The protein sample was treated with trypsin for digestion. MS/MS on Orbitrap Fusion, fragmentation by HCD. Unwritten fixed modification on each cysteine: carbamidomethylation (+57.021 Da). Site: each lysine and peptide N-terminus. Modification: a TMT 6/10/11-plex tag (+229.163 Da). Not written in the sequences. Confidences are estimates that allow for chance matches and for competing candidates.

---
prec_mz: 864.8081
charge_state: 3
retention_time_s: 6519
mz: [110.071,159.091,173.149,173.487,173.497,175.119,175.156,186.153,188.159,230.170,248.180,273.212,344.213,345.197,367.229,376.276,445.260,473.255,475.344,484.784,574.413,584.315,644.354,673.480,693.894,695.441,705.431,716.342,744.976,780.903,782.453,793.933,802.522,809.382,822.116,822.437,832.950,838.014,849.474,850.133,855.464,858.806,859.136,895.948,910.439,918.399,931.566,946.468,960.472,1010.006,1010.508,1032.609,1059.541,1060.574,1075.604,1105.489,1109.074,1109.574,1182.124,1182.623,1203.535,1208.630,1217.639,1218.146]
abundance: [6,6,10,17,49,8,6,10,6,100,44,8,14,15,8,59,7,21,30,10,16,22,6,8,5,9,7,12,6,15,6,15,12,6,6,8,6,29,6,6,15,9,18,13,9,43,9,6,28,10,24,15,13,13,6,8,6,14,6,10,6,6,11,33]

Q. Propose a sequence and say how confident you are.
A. NEGGESDWVKTEEVVVK (very strong)

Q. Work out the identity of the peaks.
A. y1 +K = 376.276, y2 +V = 475.344, y3 +V = 574.413, y4 +V = 673.480, y5 +E = 802.522, y6 +E = 931.566, y7 +T = 1032.609, y8 2+ +K = 695.441, y9 2+ +V = 744.976, y10 2+ +W = 838.014, b1 +N = 344.213, b2 +E = 473.255, b5 +GGE = 716.342, b7 +SD = 918.399, b10 2+ +WVK = 780.903, b12 2+ +TE = 895.948, b13 2+ +E = 960.472, b14 2+ +V = 1010.006, b15 2+ +V = 1059.541, b16 2+ +V = 1109.074, a2 = 445.260, p-H2O 3+ = 858.806, p-NH3 3+ = 859.136, Imm-W = 159.091, intact tag = 230.170, b14 2+ M+1 = 1010.508, b16 2+ M+1 = 1109.574

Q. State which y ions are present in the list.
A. y1, y2, y3, y4, y5, y6, y7, y8, y9 and y10.